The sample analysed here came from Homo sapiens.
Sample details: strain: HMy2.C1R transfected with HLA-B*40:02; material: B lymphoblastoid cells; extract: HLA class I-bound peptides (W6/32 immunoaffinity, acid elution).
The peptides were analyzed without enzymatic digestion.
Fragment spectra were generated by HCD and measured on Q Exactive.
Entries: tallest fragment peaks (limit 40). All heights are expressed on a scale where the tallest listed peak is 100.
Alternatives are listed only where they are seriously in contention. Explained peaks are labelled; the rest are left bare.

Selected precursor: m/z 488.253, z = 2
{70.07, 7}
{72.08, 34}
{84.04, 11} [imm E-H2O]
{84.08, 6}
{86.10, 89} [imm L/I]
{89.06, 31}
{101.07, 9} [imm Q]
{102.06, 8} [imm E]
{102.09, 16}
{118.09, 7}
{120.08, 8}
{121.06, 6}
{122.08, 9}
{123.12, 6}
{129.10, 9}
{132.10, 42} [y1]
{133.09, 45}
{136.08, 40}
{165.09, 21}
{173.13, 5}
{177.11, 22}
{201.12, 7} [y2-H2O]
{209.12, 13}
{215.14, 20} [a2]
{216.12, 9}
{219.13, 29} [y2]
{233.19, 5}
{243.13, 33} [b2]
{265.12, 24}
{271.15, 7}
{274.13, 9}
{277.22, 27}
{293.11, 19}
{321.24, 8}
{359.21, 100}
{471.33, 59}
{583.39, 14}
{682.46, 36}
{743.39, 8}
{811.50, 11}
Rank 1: IELEGSQSL [0.90]
Molecular formula: C41H70N10O17
Theoretical neutral mass: 974.4920 Da
Cleavages seen: 3 of 8
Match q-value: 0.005
Protein: Active breakpoint cluster region-related protein (ABR, Q12979)
Organism: Homo sapiens
Measured neutral mass: 974.491 Da